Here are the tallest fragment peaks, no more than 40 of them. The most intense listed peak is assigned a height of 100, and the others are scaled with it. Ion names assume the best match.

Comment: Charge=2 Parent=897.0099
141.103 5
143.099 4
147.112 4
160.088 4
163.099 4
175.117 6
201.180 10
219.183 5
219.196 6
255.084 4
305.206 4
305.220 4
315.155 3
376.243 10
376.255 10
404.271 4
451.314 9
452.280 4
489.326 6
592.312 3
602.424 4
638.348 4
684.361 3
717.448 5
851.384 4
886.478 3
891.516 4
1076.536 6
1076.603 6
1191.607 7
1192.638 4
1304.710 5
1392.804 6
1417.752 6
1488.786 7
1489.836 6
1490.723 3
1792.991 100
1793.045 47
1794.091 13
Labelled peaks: y1 = 175.12, b1 = 376.26, b2 = 489.33, b3 = 602.42, b4 = 717.45, b6 = 891.52, y13 = 1191.61, y14 = 1304.71, y15 = 1417.75
Interpretation: [iTRAQ8plex]-ALIDSSAGAISGAISR
Reliability: fairly high
Other candidates: none
Calculated monoisotopic mass: 1791.9997 Da; Explained intensity: 15%; Protein: Mitochondrial thiamine pyrophosphate carrier (Ahy_A04g020769, A0A445DIJ0); Position in protein: 14-29; Organism: Arachis hypogaea; Neutral mass: 1792.005 Da

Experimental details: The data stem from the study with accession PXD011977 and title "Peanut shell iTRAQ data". Sample source (organism): Arachis hypogaea. The sample: run type: fraction series; material: shell; extract: high-pH reversed-phase peptide fraction; itraq channels: mixed treatment conditions. Proteins were digested with trypsin. Instrument | TripleTOF 5600.